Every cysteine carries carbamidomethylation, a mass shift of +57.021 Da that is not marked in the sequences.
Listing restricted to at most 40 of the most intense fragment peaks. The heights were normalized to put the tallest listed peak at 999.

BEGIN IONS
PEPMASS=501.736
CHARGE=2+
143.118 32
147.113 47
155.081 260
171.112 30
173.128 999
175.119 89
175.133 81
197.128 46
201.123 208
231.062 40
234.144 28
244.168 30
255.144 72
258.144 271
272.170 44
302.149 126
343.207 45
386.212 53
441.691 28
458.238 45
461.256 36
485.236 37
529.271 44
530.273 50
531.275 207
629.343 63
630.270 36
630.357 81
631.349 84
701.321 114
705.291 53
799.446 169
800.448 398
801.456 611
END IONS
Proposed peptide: IGMNEDAPR (90%)
Protein: SRCR domain-containing protein (C06B8.7, O17575); Residues the ladder does not order: I1-G2, N4-E5
Labelled peaks:
a2+	143.118
b2+	171.112
y1+	175.119
y2-NH3+	255.144
y2+	272.170
b3+	302.149
y3+	343.207
y4+	458.238
y6+	701.321

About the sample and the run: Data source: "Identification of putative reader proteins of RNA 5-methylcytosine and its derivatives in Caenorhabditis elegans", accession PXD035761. The sample material stems from Caenorhabditis elegans. The sample: material: whole worm lysate, RNA bait pulldown; time: gravid adult; medium: NGM plates with E. coli HB101. Enzymatic digestion was performed using trypsin. Mass spectrometer used: Q Exactive. Fragment peaks have been charge-reduced to 1+ wherever their charge could be determined.